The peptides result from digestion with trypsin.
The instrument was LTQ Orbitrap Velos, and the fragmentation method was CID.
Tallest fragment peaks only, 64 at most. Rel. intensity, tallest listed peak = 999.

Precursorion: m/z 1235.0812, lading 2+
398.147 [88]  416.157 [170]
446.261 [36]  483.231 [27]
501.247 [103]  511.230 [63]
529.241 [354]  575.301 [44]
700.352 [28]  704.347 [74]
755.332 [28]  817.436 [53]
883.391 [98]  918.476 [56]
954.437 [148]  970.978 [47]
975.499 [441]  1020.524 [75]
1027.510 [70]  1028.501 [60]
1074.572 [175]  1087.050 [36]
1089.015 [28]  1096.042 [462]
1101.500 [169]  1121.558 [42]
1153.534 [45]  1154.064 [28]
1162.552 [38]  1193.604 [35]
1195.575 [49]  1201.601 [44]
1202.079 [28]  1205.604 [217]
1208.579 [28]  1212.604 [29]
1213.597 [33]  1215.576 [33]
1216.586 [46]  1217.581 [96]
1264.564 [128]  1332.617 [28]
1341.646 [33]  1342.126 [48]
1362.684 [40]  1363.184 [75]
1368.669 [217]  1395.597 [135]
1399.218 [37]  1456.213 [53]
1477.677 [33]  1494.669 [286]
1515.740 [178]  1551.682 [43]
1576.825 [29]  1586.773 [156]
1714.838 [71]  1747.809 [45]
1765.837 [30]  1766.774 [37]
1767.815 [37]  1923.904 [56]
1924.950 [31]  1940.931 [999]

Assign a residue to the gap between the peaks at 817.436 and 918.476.
The step is 101.040; threonine (T) has residue mass 101.048 and matches it.

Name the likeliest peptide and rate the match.
YDHLPEQAFYMVGTIEEAVEK [0.99]

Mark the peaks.
b(3)-H2O = 398.147; b(3) = 416.157; y(4) = 446.261; a(4) = 501.247; b(4)-H2O = 511.230; b(4) = 529.241; y(5) = 575.301; y(6) = 704.347; b(6) = 755.332; y(7) = 817.436; b(7) = 883.391; y(8) = 918.476; b(8) = 954.437; y(17)²⁺ = 970.978; y(9) = 975.499; y(18)²⁺ = 1027.510; y(10) = 1074.572; y(19)-H2O²⁺ = 1087.050; b(19)-NH3²⁺ = 1089.015; y(19)²⁺ = 1096.042; b(9) = 1101.500; y(11) = 1205.604; b(10) = 1264.564; y(12) = 1368.669; b(11) = 1395.597; b(12) = 1494.669; y(13) = 1515.740; b(13) = 1551.682; y(14) = 1586.773; y(15) = 1714.838; b(15)-H2O = 1747.809; b(15) = 1765.837; y(17)-NH3 = 1923.904; y(17) = 1940.931

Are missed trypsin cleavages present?
No, none.

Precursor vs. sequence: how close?
By calculation the m/z is 1235.0858, which means an error of -3.7 ppm.

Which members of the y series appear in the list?
y4, y5, y6, y7, y8, y9, y10, y11, y12, y13, y14, y15, y17, y18 and y19.

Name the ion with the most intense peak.
m/z 1940.931, ion y(17), the last 17 residues (PEQAFYMVGTIEEAVEK), charge 1+.